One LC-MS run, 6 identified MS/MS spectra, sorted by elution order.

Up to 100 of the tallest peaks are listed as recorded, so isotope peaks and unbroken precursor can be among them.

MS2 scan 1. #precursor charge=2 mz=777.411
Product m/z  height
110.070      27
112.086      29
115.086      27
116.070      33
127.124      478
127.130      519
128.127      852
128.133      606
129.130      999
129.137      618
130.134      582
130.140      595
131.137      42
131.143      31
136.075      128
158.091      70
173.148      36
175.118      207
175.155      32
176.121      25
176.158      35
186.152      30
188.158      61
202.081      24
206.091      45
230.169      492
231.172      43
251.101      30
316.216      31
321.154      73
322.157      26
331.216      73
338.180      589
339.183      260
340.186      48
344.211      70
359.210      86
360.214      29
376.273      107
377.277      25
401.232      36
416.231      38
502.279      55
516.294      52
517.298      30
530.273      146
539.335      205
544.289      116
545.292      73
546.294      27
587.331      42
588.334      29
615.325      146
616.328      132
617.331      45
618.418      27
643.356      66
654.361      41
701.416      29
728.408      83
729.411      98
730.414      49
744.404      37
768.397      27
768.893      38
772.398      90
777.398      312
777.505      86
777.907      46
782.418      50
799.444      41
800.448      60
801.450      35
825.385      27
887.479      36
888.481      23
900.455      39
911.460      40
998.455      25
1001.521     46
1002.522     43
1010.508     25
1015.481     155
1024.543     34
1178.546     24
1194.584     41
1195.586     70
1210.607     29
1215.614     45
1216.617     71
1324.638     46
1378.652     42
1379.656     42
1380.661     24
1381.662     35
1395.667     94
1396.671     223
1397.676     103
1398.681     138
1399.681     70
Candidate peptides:
1. [+229.1629]-NGELEQDYK[+229.1629]	99%
PTMs: a TMT 6/10/11-plex tag on the N-terminus and a TMT 6/10/11-plex tag on K9
Backbone bonds with an ion: 8 of 8
Labelled peaks:
y1	376.273
y2	539.335
y3	654.361
y4	782.418
y5	911.460
y6	1024.543
y8	1210.607
b1	344.211
b2	401.232
b3	530.273
b4	643.356
b5	772.398
b6	900.455
b7	1015.481
b8	1178.546
b7-NH3	998.455
a1	316.216
a3	502.279
a5	744.404
precursor-H2O 2+	768.397
precursor-NH3 2+	768.893
Y immonium	136.075
cleaved tag	230.169
reporter	127.124
reporter	127.130
reporter	128.127
reporter	128.133
reporter	129.130
reporter	129.137
reporter	130.134
reporter	130.140
reporter	131.137
reporter	131.143
cleaved tag isotope	231.172
y1 isotope	377.277

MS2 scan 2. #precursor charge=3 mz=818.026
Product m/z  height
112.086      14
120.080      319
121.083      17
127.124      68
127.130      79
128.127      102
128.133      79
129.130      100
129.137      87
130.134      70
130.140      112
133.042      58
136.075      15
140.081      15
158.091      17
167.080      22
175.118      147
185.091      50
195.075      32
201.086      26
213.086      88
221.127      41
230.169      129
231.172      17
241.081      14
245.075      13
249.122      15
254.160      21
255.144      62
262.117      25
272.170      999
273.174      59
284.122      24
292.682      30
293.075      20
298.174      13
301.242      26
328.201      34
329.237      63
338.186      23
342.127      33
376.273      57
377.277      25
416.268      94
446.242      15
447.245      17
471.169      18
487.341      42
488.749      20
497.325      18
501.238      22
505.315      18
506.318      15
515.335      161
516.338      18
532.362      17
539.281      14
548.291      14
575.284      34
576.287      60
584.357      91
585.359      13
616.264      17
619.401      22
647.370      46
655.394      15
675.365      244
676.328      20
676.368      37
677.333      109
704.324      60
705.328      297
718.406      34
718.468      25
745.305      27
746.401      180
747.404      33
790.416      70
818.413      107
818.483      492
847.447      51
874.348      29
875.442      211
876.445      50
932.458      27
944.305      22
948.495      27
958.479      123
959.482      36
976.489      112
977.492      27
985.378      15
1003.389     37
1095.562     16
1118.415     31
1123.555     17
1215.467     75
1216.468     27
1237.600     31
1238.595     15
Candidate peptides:
1. [+229.1629]-VSVC[+57.0215]AETFNPDEEEDNDPR	99%
PTMs: a TMT 6/10/11-plex tag on the N-terminus and carbamidomethylation on C4
Backbone bonds with an ion: 17 of 18
Labelled peaks:
y1	175.118
y2	272.170
y4	501.238
y5	616.264
y6	745.305
y7	874.348
y8	1003.389
y9	1118.415
y10	1215.467
b1	329.237
b2	416.268
b3	515.335
b4	675.365
b5	746.401
b6	875.442
b7	976.489
b8	1123.555
b9	1237.600
y1-NH3	158.091
y2-H2O	254.160
y2-NH3	255.144
y8-H2O	985.378
b3-H2O	497.325
b7-H2O	958.479
a1	301.242
a3	487.341
a4	647.370
a5	718.406
a6	847.447
a7	948.495
a8	1095.562
int. PD-CO	185.091
int. AE	201.086
int. PD	213.086
int. TF-CO	221.127
int. DE	245.075
int. TF	249.122
int. FN	262.117
int. PDE	342.127
int. PDEE	471.169
R-NH3 immonium	112.086
F immonium	120.080
C(cam) immonium	133.042
cleaved tag	230.169
reporter	127.124
reporter	127.130
reporter	128.127
reporter	128.133
reporter	129.130
reporter	129.137
reporter	130.134
reporter	130.140
F immonium isotope	121.083
cleaved tag isotope	231.172
y2 isotope	273.174
b3 isotope	516.338
b4 isotope	676.368
b5 isotope	747.404
b6 isotope	876.445
b7-H2O isotope	959.482
b7 isotope	977.492
y10 isotope	1216.468
b9 isotope	1238.595

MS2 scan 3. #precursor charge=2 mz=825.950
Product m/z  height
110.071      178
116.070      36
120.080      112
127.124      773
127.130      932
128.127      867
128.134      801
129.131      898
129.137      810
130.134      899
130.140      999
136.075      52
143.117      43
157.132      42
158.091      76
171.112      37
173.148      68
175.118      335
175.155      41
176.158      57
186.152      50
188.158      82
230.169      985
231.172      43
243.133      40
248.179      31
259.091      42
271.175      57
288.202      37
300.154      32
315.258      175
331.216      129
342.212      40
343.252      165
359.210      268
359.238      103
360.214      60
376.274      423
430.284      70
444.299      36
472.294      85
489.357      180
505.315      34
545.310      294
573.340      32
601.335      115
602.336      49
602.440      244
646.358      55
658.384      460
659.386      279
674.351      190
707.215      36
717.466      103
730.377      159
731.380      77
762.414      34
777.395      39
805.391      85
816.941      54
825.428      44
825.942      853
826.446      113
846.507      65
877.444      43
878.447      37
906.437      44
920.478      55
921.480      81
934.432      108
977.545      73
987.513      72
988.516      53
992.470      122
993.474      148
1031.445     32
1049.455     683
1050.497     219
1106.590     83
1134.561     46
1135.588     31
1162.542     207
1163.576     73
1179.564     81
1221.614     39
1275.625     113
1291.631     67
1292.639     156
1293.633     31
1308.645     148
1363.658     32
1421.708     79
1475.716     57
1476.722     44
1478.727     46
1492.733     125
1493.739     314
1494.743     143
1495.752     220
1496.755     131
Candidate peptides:
1. [+229.1629]-ISDEMEDIIK[+229.1629]	99%
PTMs: a TMT 6/10/11-plex tag on the N-terminus and a TMT 6/10/11-plex tag on K10
Backbone bonds with an ion: 9 of 9
Labelled peaks:
y1	376.274
y2	489.357
y3	602.440
y4	717.466
y5	846.507
y6	977.545
y7	1106.590
y8	1221.614
y9	1308.645
b1	343.252
b2	430.284
b3	545.310
b4	674.351
b5	805.391
b6	934.432
b7	1049.455
b8	1162.542
b9	1275.625
y9-NH3	1291.631
b7-H2O	1031.445
a1	315.258
a4	646.358
a5	777.395
a6	906.437
precursor-H2O 2+	816.941
cleaved tag	230.169
reporter	127.124
reporter	127.130
reporter	128.127
reporter	128.134
reporter	129.131
reporter	129.137
reporter	130.134
reporter	130.140
cleaved tag isotope	231.172

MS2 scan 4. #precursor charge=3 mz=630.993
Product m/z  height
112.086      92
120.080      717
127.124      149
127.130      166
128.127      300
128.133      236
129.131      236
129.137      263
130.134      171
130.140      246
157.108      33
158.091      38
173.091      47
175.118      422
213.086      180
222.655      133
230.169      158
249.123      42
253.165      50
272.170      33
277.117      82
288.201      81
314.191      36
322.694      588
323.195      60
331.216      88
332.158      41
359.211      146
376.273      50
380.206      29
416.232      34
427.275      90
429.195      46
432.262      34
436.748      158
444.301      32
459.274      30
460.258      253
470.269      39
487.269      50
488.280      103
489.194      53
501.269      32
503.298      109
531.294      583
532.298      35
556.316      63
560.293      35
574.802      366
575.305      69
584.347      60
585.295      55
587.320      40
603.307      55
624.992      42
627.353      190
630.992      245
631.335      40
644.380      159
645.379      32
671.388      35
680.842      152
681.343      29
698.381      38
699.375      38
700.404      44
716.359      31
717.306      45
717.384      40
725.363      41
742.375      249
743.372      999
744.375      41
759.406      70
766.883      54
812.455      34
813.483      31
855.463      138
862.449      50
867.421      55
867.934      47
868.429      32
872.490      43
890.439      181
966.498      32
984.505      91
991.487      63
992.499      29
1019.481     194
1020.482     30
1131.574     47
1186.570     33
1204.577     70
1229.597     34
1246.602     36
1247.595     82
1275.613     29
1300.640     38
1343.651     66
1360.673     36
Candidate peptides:
1. [+229.1629]-ETAPDFELDAELRR	99%
PTMs: a TMT 6/10/11-plex tag on the N-terminus
Backbone bonds with an ion: 11 of 13
Labelled peaks:
y1	175.118
y2	331.216
y3	444.301
y3 2+	222.655
y5	644.380
y5 2+	322.694
y6	759.406
y6 2+	380.206
y7	872.490
y7 2+	436.748
y8 2+	501.269
y9 2+	574.802
y11	1360.673
y11 2+	680.842
y12 2+	716.359
y13 2+	766.883
b1	359.211
b2	460.258
b3	531.294
b5	743.372
b6	890.439
b7	1019.481
b9	1247.595
y1-H2O	157.108
y1-NH3	158.091
y2-NH3	314.191
y3-NH3	427.275
y4-NH3	556.316
y5-NH3	627.353
y6-NH3	742.375
y7-NH3	855.463
y8-NH3	984.505
y9-NH3	1131.574
y10-NH3	1246.602
y11-NH3	1343.651
b5-H2O	725.363
a2	432.262
a3	503.298
a6	862.449
a7	991.487
precursor-H2O 3+	624.992
precursor 3+	630.992
int. TA	173.091
int. PD	213.086
int. FE-CO	249.123
int. FE	277.117
int. ELDA	429.195
int. AELR	470.269
int. PDFE	489.194
int. PDFELD	717.306
R-NH3 immonium	112.086
F immonium	120.080
cleaved tag	230.169
reporter	127.124
reporter	127.130
reporter	128.127
reporter	128.133
reporter	129.131
reporter	129.137
reporter	130.134
reporter	130.140
y5 2+ isotope	323.195
b3 isotope	532.298
y9 2+ isotope	575.305
y5 isotope	645.379
y11 2+ isotope	681.343
b5 isotope	744.375
b7 isotope	1020.482

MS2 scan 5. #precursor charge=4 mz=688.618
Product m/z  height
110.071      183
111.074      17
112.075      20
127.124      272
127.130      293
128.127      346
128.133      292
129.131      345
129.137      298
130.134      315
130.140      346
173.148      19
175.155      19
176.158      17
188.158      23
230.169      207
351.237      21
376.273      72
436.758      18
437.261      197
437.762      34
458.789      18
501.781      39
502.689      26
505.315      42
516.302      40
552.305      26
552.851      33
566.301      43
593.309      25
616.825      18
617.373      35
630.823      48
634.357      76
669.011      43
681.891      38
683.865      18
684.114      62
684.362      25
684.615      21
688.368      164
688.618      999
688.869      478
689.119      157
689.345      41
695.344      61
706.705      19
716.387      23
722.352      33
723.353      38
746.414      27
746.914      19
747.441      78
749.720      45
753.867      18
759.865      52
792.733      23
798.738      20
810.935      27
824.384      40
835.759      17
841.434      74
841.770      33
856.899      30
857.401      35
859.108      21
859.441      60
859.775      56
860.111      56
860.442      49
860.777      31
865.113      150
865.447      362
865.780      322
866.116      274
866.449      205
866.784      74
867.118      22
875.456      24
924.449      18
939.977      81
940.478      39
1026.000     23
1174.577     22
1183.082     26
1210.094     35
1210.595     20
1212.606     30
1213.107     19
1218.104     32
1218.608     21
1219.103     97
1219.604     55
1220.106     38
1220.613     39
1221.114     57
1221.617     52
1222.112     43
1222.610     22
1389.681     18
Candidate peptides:
1. [+229.1629]-NK[+229.1629]GDEEEEEEK[+229.1629]LEEK[+229.1629]	99%
PTMs: a TMT 6/10/11-plex tag on the N-terminus, a TMT 6/10/11-plex tag on K2, a TMT 6/10/11-plex tag on K11 and a TMT 6/10/11-plex tag on K15
Backbone bonds with an ion: 12 of 14
Labelled peaks:
y1	376.273
y2	505.315
y3	634.357
y4	747.441
y5 2+	552.851
y6 2+	617.373
y7 2+	681.891
y8 2+	746.414
y9 2+	810.935
y10 2+	875.456
y11 2+	939.977
y13 2+	1026.000
b2 2+	351.237
b4 2+	437.261
b5 2+	501.781
b6 2+	566.301
b7 2+	630.823
b8	1389.681
b8 2+	695.344
b9 2+	759.865
b10 2+	824.384
b11 3+	669.011
b12 3+	706.705
b13 3+	749.720
b14 3+	792.733
precursor-H2O 4+	684.114
precursor-NH3 4+	684.362
precursor 4+	688.618
cleaved tag	230.169
reporter	127.124
reporter	127.130
reporter	128.127
reporter	128.133
reporter	129.131
reporter	129.137
reporter	130.134
reporter	130.140
b4 2+ isotope	437.762
precursor-NH3 4+ isotope	684.615
precursor 4+ isotope	688.869
precursor 4+ 2nd isotope	689.119
y8 2+ isotope	746.914
y11 2+ isotope	940.478

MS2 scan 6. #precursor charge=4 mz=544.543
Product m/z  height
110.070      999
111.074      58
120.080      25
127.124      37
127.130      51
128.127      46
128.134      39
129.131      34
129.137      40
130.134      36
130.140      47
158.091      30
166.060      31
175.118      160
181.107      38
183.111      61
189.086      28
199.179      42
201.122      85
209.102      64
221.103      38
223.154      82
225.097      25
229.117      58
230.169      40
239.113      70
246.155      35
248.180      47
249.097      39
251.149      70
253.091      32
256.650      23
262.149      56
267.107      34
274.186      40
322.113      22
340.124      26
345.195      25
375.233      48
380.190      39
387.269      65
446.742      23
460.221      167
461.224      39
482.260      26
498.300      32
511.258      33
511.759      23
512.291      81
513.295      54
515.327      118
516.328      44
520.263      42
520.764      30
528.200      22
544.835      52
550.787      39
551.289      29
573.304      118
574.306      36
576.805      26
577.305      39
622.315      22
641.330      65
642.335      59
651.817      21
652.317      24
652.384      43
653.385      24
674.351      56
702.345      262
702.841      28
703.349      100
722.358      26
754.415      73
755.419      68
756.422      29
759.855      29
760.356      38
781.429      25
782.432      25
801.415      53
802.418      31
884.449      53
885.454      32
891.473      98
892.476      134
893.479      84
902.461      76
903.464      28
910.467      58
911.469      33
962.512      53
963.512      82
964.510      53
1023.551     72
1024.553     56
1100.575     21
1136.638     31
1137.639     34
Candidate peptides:
1. [+229.1629]-DDLEVTHLIEEHQLVR	99%
PTMs: a TMT 6/10/11-plex tag on the N-terminus
Backbone bonds with an ion: 15 of 15
Labelled peaks:
y1	175.118
y2	274.186
y3	387.269
y4	515.327
y5	652.384
y6	781.429
y7	910.467
y8	1023.551
y9	1136.638
b1	345.195
b2	460.221
b3	573.304
b4	702.345
b5	801.415
b6	902.461
b7 2+	520.263
b8 2+	576.805
y1-NH3	158.091
y4-NH3	498.300
b6-H2O	884.449
b7-H2O 2+	511.258
a4	674.351
int. VT-H2O	183.111
int. VT	201.122
int. TH-H2O	221.103
int. HL-CO	223.154
int. DL	229.117
int. TH	239.113
int. EH-H2O	249.097
int. HL	251.149
int. EH	267.107
H immonium	110.070
cleaved tag	230.169
reporter	127.124
reporter	127.130
reporter	128.127
reporter	128.134
reporter	129.131
reporter	129.137
reporter	130.134
reporter	130.140
H immonium isotope	111.074
b2 isotope	461.224
b7-H2O 2+ isotope	511.759
y4 isotope	516.328
b7 2+ isotope	520.764
b3 isotope	574.306
y5 isotope	653.385
b4 isotope	703.349
y6 isotope	782.432
b5 isotope	802.418
b6-H2O isotope	885.454
b6 isotope	903.464
y7 isotope	911.469
y8 isotope	1024.553
y9 isotope	1137.639

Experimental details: The protein sample was treated with trypsin for digestion. Fragmentation was carried out by HCD.